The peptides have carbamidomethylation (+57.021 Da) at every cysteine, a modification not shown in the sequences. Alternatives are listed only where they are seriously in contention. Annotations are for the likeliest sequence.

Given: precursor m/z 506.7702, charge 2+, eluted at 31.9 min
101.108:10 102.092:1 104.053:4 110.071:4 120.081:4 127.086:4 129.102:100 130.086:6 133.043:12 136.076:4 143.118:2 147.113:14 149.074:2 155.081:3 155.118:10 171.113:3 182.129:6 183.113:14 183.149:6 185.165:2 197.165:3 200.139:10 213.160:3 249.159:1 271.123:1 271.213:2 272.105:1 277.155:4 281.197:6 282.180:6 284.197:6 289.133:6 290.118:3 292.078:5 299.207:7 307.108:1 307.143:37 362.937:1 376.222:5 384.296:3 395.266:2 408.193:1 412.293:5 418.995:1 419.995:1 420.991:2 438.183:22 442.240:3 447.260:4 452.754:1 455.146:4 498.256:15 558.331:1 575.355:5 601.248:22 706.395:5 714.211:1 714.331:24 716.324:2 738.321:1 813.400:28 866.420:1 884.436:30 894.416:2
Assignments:
147.113	y1 +K
307.143	y2 +C
438.183	y3 +M
601.248	y4 +Y
714.331	y5 +L
813.400	y6 +V
884.436	y7 +A
200.139	b2 +KA
299.207	b3 +V
412.293	b4 +L
575.355	b5 +Y
706.395	b6 +M
866.420	b7 +C
129.102	y1-H2O
130.086	y1-NH3
289.133	y2-H2O
290.118	y2-NH3
182.129	b2-H2O
183.113	b2-NH3
281.197	b3-H2O
282.180	b3-NH3
395.266	b4-NH3
558.331	b5-NH3
101.108	a1
271.213	a3
384.296	a4
498.256	prec-NH3 2+
143.118	internal AV-CO
171.113	internal AV
185.165	internal VL-CO
213.160	internal VL
249.159	internal LY-CO
277.155	internal LY
284.197	internal AVL
292.078	internal MC
376.222	internal VLY
408.193	internal LYM
447.260	internal AVLY
104.053	immonium M
133.043	immonium C(cam)
136.076	immonium Y
Peptide call: KAVLYMCK, 0.99
Error: +1.3 ppm; Intensity explained: 88%; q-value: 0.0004; From protein: Prostaglandin-H2 D-isomerase (Ptgds, O09114); Residues: 59-66; Observed mass: 1011.526 Da; Stretches of unproven order: none

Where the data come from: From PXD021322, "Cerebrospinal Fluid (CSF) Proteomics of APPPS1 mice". The specimen is from Mus musculus. Experimental condition: material: cerebrospinal fluid; time: adult. Enzyme: trypsin. Peptides were fragmented with HCD and the spectra were recorded on Q Exactive.